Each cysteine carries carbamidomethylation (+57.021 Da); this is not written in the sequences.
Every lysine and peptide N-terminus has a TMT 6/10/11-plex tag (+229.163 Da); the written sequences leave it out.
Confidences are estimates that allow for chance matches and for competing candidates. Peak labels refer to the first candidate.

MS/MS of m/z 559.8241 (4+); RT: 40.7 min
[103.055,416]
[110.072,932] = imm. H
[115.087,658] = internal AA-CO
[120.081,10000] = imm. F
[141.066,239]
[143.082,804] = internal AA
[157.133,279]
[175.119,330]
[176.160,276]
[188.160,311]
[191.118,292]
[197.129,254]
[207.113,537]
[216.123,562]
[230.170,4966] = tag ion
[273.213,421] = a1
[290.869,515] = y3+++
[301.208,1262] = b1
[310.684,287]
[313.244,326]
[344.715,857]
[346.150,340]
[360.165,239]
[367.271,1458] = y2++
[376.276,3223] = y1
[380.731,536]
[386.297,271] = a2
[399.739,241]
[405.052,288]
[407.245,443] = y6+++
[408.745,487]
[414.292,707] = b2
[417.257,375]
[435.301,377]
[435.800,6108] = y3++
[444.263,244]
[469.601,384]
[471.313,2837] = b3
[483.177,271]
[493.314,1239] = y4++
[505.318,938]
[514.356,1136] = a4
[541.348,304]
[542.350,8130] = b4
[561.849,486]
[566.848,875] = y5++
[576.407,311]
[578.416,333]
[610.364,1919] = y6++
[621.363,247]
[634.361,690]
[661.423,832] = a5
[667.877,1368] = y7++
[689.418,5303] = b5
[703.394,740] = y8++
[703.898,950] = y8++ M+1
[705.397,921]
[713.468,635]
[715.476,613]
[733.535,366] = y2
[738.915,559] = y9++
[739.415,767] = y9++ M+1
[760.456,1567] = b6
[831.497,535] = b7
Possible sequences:
1. AIGAFAAADSFDHKK: 0.99
Precursor error: +2.3 ppm | Share of listed intensity explained: 81% | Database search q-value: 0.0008

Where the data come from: The biological source of the sample is Mus musculus. Experimental condition: strain: C57BL/6 background; material: tibialis anterior muscle; health: mixed: healthy and Duchenne muscular dystrophy models; time: 16 weeks of age; multiplexed genotypes: wild type, mdx, mdx52 (3 mice each); fraction: IEF fraction 69. The peptides result from digestion with trypsin. Mass spectrometer Q Exactive, fragmentation HCD.